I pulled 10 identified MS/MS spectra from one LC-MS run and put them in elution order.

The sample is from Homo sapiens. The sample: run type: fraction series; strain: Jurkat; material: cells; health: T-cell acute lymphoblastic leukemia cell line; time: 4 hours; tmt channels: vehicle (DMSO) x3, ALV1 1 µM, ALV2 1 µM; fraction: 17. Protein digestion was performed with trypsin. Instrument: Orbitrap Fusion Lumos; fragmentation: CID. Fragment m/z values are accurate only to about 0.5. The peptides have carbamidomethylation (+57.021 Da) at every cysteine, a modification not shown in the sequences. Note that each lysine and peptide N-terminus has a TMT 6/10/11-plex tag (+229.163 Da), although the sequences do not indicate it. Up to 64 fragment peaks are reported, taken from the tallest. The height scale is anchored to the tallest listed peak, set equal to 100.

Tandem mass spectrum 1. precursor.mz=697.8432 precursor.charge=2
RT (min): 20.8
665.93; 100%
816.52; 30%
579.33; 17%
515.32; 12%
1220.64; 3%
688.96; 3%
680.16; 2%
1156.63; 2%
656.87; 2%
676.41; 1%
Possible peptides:
1. SM(ox)DPSALASDR, 90%
PTMs: oxidation on M2
Theoretical neutral mass: 1393.6710 Da
Mass error: +0.6 ppm
Matched intensity: 31%
From protein: DDB1- and CUL4-associated factor 4 (DCAF4, Q8WV16)
Position in protein: 163-173
Taxon: Homo sapiens
Ions assigned: b3 at 579.33, b4 at 676.41, p-H2O^2 at 688.96, y8 at 816.52, b10 at 1220.64

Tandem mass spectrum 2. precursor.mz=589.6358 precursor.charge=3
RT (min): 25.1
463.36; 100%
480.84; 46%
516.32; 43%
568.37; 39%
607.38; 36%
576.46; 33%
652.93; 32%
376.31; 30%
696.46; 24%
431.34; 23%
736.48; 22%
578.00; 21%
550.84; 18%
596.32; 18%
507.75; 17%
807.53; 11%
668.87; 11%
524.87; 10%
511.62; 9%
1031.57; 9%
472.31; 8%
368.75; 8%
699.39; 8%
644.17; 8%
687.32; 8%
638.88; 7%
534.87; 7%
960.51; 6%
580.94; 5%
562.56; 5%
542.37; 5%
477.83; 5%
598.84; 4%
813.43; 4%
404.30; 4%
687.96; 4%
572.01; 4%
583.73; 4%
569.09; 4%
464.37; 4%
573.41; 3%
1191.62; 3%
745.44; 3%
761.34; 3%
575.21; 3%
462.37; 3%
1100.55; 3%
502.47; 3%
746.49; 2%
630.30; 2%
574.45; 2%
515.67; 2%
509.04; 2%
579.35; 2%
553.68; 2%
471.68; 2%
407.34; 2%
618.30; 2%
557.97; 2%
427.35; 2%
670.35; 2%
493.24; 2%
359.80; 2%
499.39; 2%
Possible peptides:
1. SNPGNNM(ox)ACISK, 99%
PTMs: oxidation on M7
Theoretical neutral mass: 1765.8857 Da
Mass error: -0.1 ppm
Matched intensity: 69%
From protein: Mitotic checkpoint serine/threonine-protein kinase BUB1 (BUB1, O43683)
Position in protein: 176-187
Taxon: Homo sapiens
Ions assigned: y4^2 at 368.75, y1 at 376.31, y5^2 at 404.30, b6^2 at 407.34, b2 at 431.34, y2 at 463.36, y2 isotope at 464.37, y6^2 at 477.83, b7^2 at 480.84, b8^2 at 516.32, y7^2 at 534.87, b4-NH3 at 568.37, y3 at 576.46, b9^2 at 596.32, b10^2 at 652.93, y10^2 at 668.87, b11-H2O^2 at 687.32, b11^2 at 696.46, b5 at 699.39, y4 at 736.48, y5 at 807.53, b6 at 813.43, b7 at 960.51, b8 at 1031.57, b9 at 1191.62

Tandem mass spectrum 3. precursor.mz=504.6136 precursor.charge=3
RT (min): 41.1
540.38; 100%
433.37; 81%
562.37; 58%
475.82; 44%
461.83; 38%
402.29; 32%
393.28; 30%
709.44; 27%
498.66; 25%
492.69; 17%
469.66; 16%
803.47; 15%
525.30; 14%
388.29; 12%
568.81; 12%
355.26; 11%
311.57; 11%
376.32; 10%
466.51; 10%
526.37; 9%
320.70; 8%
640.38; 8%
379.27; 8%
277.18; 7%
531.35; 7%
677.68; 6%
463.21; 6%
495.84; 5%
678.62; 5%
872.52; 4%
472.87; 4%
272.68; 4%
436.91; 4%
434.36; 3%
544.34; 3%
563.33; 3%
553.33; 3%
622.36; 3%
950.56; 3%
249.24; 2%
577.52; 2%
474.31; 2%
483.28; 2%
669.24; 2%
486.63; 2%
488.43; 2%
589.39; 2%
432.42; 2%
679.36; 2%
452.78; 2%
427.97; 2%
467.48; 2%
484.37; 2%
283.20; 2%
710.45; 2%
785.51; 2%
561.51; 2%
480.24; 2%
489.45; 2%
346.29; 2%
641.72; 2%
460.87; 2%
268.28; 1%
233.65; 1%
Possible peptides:
1. VHSSYFEGK, 99%
PTMs: only the fixed ones
Theoretical neutral mass: 1510.8186 Da
Mass error: +0.3 ppm
Matched intensity: 72%
From protein: IQ motif and SEC7 domain-containing protein 1 (IQSEC1, Q6DN90)
Position in protein: 187-195
Taxon: Homo sapiens
Ions assigned: b3^2 at 277.18, b4^2 at 320.70, y4^2 at 355.26, y1 at 376.32, b5-H2O^2 at 393.28, b5^2 at 402.29, y2 at 433.37, y2 isotope at 434.36, y5^2 at 436.91, b6^2 at 475.82, p-H2O^3 at 498.66, a3 at 525.30, b7-H2O^2 at 531.35, b7^2 at 540.38, y3-H2O at 544.34, b3 at 553.33, y3 at 562.37, y3 isotope at 563.33, b8^2 at 568.81, b4-H2O at 622.36, b4 at 640.38, y4 at 709.44, y4 isotope at 710.45, b5 at 803.47, y5 at 872.52, b6 at 950.56

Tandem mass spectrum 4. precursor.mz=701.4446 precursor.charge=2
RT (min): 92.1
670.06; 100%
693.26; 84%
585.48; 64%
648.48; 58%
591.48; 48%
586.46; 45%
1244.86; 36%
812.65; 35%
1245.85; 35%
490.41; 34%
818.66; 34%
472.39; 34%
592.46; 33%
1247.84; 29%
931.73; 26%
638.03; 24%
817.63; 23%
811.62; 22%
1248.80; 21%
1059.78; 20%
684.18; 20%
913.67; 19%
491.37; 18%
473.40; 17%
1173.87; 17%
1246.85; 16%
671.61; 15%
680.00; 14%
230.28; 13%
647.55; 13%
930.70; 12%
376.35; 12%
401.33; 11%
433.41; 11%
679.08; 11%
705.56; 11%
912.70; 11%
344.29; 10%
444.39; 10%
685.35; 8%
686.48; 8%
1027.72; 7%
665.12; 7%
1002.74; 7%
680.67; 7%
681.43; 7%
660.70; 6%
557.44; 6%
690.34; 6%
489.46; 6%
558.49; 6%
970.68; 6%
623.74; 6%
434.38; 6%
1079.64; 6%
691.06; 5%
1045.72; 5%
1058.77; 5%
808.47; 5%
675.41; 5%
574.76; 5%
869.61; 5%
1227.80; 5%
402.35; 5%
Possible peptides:
1. NGALLLTGGK, 99%
PTMs: only the fixed ones
Theoretical neutral mass: 1400.8757 Da
Mass error: -0.7 ppm
Matched intensity: 27%
From protein: Peroxisomal ATPase PEX1 (PEX1, O43933)
Position in protein: 592-601
Taxon: Homo sapiens
Ions assigned: b1 at 344.29, y1 at 376.35, b2 at 401.33, y2 at 433.41, a3 at 444.39, b3 at 472.39, y3 at 490.41, a4 at 557.44, b4 at 585.48, y4 at 591.48, b6 at 811.62, y6 at 817.63, b7 at 912.70, y7-NH3 at 913.67, y7 at 930.70, y9 at 1058.77

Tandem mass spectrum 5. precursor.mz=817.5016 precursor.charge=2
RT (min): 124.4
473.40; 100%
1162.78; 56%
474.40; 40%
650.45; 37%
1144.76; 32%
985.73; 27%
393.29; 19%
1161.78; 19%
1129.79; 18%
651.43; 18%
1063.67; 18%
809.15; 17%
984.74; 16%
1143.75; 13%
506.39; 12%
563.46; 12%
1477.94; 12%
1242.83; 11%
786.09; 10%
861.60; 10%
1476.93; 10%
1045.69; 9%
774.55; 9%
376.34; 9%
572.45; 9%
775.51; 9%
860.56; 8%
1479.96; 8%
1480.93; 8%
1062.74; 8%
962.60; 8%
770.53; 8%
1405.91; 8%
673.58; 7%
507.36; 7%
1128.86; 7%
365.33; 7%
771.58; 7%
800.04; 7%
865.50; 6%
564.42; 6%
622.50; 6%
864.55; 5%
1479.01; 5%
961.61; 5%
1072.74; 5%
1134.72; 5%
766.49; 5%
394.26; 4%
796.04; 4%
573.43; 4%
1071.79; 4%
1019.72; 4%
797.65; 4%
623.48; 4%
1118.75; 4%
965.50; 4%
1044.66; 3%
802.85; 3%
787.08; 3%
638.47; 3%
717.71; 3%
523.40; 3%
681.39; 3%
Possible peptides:
1. YLGSPITTVPK, 99%
PTMs: only the fixed ones
Theoretical neutral mass: 1632.9856 Da
Mass error: +1.8 ppm
Matched intensity: 51%
From protein: M-phase inducer phosphatase 3 (CDC25C, P30307)
Position in protein: 165-175
Taxon: Homo sapiens
Ions assigned: a1 at 365.33, y1 at 376.34, b1 at 393.29, b1 isotope at 394.26, y2 at 473.40, y2 isotope at 474.40, b2 at 506.39, b3 at 563.46, y3 at 572.45, y3 isotope at 573.43, a4 at 622.50, b4 at 650.45, b4 isotope at 651.43, y4 at 673.58, y5 at 774.55, b6 at 860.56, b7 at 961.61, y7 at 984.74, b8-H2O at 1044.66, b8-NH3 at 1045.69, b8 at 1062.74, y8 at 1071.79, y9 at 1128.86, b9-H2O at 1143.75, b9 at 1161.78

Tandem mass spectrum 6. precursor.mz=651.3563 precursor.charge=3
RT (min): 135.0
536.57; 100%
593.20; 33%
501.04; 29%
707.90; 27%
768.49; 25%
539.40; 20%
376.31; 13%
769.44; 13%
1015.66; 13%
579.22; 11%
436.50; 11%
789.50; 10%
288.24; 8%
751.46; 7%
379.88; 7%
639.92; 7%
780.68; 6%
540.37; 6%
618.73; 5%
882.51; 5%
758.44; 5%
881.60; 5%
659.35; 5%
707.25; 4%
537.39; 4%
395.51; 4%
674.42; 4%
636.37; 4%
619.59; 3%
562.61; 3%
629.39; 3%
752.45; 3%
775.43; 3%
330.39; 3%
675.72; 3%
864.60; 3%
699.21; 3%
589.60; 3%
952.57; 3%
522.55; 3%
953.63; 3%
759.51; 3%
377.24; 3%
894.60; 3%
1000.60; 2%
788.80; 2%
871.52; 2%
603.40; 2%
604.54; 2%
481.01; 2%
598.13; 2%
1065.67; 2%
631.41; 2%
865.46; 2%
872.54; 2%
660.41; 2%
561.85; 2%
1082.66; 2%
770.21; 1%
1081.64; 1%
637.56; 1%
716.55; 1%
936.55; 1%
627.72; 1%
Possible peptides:
1. YEHVLEALNDYK, 99%
PTMs: only the fixed ones
Theoretical neutral mass: 1951.0457 Da
Mass error: +0.7 ppm
Matched intensity: 62%
From protein: Metal-response element-binding transcription factor 2 (MTF2, Q9Y483)
Position in protein: 317-328
Taxon: Homo sapiens
Ions assigned: y1 at 376.31, y1 isotope at 377.24, b5^2 at 436.50, b6^2 at 501.04, b7^2 at 536.57, y2 at 539.40, y2 isotope at 540.37, b8^2 at 593.20, y3-H2O at 636.37, y3-H2O isotope at 637.56, b3 at 659.35, b3 isotope at 660.41, y4-NH3 at 751.46, y4-NH3 isotope at 752.45, b4 at 758.44, b4 isotope at 759.51, y4 at 768.49, y4 isotope at 769.44, b5 at 871.52, y5 at 881.60, y6 at 952.57, b6 at 1000.60, y7 at 1081.64

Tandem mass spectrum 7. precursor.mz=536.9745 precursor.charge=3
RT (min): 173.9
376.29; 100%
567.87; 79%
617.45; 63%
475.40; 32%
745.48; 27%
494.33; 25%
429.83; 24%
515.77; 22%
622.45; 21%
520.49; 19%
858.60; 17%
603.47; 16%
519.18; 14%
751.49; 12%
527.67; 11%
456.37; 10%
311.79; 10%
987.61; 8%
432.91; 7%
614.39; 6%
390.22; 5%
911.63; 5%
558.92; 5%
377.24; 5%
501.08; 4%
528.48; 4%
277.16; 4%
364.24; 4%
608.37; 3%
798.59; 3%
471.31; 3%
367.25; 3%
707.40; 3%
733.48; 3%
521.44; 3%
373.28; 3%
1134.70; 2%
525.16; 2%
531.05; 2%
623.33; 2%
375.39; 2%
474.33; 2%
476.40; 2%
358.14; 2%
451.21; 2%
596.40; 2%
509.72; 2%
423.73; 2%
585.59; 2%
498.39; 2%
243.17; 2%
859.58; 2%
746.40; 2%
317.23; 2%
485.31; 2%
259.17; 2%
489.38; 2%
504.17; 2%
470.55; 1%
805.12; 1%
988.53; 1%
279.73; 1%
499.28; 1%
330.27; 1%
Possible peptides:
1. SPLSMLEM(ox)VK, 99%
PTMs: oxidation on M8
Theoretical neutral mass: 1607.9032 Da
Mass error: -1.0 ppm
Matched intensity: 74%
From protein: Protein MMS22-like (MMS22L, Q6ZRQ5)
Position in protein: 454-463
Taxon: Homo sapiens
Ions assigned: y3^2 at 311.79, b5-H2O^2 at 364.24, b5^2 at 373.28, y1 at 376.29, y1 isotope at 377.24, b6^2 at 429.83, y5^2 at 432.91, y2 at 475.40, y2 isotope at 476.40, b7^2 at 494.33, p-H2O^3 at 531.05, b8-H2O^2 at 558.92, b8^2 at 567.87, b9-H2O^2 at 608.37, b4 at 614.39, b9^2 at 617.45, y3 at 622.45, y3 isotope at 623.33, y4-H2O at 733.48, b5 at 745.48, b5 isotope at 746.40, y4 at 751.49, b6 at 858.60, b6 isotope at 859.58, b7 at 987.61, b7 isotope at 988.53, b8 at 1134.70

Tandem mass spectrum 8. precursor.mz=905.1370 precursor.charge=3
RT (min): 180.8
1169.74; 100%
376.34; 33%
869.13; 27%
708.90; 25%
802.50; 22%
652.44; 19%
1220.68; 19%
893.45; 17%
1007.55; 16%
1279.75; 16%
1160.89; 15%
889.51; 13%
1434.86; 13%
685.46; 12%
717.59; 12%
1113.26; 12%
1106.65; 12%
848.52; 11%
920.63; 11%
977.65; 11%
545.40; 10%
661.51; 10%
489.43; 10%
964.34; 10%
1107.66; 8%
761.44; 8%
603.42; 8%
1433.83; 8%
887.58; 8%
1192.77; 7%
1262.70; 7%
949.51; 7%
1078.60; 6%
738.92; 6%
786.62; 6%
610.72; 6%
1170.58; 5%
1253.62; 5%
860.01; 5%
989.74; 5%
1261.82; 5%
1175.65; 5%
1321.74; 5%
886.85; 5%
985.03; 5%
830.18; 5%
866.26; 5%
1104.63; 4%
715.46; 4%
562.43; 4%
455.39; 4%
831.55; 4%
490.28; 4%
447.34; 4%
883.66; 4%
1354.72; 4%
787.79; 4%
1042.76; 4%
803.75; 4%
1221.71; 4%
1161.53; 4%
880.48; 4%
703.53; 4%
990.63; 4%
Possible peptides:
1. EMPQSFSAITLSNTEMNNIK, 99%
PTMs: only the fixed ones
Theoretical neutral mass: 2712.3868 Da
Mass error: +0.9 ppm
Matched intensity: 63%
From protein: Aprataxin and PNK-like factor (APLF, Q8IW19)
Position in protein: 269-288
Taxon: Homo sapiens
Ions assigned: y1 at 376.34, y2 at 489.43, y3 at 603.42, b10-H2O^2 at 652.44, b10^2 at 661.51, b11-H2O^2 at 708.90, b4 at 715.46, y4 at 717.59, b12^2 at 761.44, b5 at 802.50, y5-NH3 at 831.55, y5 at 848.52, b14-H2O^2 at 860.01, b14^2 at 869.13, b6 at 949.51, y6 at 977.65, y7 at 1078.60, b19-H2O^2 at 1160.89, b19^2 at 1169.74, y8-NH3 at 1175.65, y8 at 1192.77, b9 at 1220.68, b9 isotope at 1221.71, y9-H2O at 1261.82, y9-NH3 at 1262.70, y9 at 1279.75, b10 at 1321.74, b11 at 1434.86

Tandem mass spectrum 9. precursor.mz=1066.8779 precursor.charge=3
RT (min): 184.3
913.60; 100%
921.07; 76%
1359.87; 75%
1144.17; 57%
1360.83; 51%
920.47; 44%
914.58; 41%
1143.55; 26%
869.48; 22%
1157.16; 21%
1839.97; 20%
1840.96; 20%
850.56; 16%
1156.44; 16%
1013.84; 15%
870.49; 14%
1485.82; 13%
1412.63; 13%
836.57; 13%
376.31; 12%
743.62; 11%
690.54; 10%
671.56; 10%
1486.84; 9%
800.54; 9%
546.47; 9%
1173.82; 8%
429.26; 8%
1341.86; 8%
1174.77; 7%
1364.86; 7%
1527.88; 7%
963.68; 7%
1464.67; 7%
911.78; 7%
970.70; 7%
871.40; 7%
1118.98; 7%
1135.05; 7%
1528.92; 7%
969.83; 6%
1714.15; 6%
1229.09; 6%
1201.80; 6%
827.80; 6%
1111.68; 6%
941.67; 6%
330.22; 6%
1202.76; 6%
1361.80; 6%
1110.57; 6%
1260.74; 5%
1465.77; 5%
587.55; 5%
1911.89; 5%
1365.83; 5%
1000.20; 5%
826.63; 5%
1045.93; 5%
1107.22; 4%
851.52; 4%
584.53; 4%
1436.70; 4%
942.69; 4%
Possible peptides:
1. QASVGAGIPYSVPAWSCQM(ox)ICGSGLK, 99%
PTMs: oxidation on M19
Theoretical neutral mass: 3197.6077 Da
Mass error: +1.3 ppm
Matched intensity: 60%
From protein: Acetyl-CoA acetyltransferase, cytosolic (ACAT2, Q9BWD1)
Position in protein: 72-97
Taxon: Homo sapiens
Ions assigned: y1 at 376.31, b2 at 429.26, y3 at 546.47, y5 at 690.54, y11^2 or b6 at 743.62, b7 at 800.54, y12^2 at 836.57, y6 at 850.56, y6 isotope at 851.52, b8 at 913.60, b8 isotope at 914.58, y14^2 at 920.47, y7 at 963.68, y16^2 at 1013.84, y8 at 1110.57, y18^2 at 1143.55, b10 at 1173.82, b10 isotope at 1174.77, b11 at 1260.74, b12-H2O at 1341.86, b12 at 1359.87, b12 isotope at 1360.83, y11 at 1485.82, y11 isotope at 1486.84, b14 at 1527.88, b14 isotope at 1528.92, b15 at 1714.15, y14 at 1839.97, y14 isotope at 1840.96

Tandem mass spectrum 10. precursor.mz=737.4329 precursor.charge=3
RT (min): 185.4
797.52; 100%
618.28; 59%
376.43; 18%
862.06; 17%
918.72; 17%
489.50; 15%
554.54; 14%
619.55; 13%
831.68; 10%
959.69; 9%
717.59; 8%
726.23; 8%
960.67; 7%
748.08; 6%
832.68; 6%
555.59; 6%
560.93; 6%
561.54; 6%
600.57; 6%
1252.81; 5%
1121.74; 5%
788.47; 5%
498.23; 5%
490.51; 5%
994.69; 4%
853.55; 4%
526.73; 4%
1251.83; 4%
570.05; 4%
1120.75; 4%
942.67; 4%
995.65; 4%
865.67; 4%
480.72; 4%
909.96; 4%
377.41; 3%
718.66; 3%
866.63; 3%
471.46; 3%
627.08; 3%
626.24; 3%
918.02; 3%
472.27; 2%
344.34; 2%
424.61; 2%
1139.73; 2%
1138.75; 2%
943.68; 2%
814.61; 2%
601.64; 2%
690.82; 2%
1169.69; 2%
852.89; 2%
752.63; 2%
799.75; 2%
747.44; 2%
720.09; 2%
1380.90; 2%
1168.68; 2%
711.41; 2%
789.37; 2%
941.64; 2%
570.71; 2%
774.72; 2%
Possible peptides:
1. NPLPTLEGSIQNVELK, 99%
PTMs: only the fixed ones
Theoretical neutral mass: 2209.2724 Da
Mass error: +2.0 ppm
Matched intensity: 46%
From protein: Intermembrane lipid transfer protein VPS13B (VPS13B, Q7Z7G8)
Position in protein: 844-859
Taxon: Homo sapiens
Ions assigned: b1 at 344.34, y1 at 376.43, y1 isotope at 377.41, y2-H2O at 471.46, y2 at 489.50, y2 isotope at 490.51, b3 at 554.54, b3 isotope at 555.59, b9-H2O^2 at 560.93, b9^2 at 570.05, y3 or b10-NH3^2 at 618.28, y4 at 717.59, y4 isotope at 718.66, b5 at 752.63, y5-NH3 at 814.61, y5 at 831.68, y5 isotope at 832.68, b6 at 865.67, y6-NH3 at 942.67, y6-NH3 isotope at 943.68, y6 at 959.69, y6 isotope at 960.67, b7 at 994.69, b9-H2O at 1120.75, b9-NH3 at 1121.74, b9 at 1138.75, b10 at 1251.83